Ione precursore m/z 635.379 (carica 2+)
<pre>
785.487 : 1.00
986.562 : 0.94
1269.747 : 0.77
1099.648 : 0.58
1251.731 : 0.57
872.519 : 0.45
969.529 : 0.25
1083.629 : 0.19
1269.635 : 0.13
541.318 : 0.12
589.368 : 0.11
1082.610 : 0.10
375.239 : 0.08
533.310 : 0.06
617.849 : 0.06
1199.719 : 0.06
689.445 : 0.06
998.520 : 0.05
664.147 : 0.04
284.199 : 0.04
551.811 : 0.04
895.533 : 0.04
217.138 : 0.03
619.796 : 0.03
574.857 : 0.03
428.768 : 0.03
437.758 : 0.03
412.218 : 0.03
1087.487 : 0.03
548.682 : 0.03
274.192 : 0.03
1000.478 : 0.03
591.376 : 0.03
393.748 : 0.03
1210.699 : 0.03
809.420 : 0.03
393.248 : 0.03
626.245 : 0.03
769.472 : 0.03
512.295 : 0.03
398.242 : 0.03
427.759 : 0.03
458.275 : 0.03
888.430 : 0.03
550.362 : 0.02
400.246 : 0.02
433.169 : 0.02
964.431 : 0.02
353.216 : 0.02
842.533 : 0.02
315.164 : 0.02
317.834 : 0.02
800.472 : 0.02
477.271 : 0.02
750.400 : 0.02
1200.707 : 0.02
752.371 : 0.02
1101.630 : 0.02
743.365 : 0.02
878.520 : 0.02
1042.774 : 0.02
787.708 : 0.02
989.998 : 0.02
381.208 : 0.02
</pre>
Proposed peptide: AVLNSPVK[hydroxyisobutyryl]TVR (confidence 0.90)
Explained intensity: 68%; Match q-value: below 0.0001; From protein: SEC24 homolog C, COPII coat complex component (Sec24c, G3X972); Position in protein: 860-870; Protein's organism: Mus musculus; Neutral mass: 1268.743 Da; Order not fixed by the main ion series: A1-V2, P6-V7, V10-R11
Peak identities:
274.192 → y2
375.239 → y3
589.368 → y4
785.487 → y6
393.248 → y6++
872.519 → y7
986.562 → y8
1099.648 → y9
284.199 → b3
398.242 → b4
895.533 → b8
427.759 → y7-H2O++
969.529 → y8-NH3
1082.610 → y9-NH3
541.318 → y9-H2O++
381.208 → b4-NH3
1269.747 → parent
412.218 → internal LNSP

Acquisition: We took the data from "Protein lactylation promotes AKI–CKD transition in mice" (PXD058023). The biological material was derived from Mus musculus. Sample details: material: kidney. The protease used was trypsin. The measurements were made on timsTOF Pro. Where isotope peaks gave a fragment's charge, it was converted to its singly charged m/z.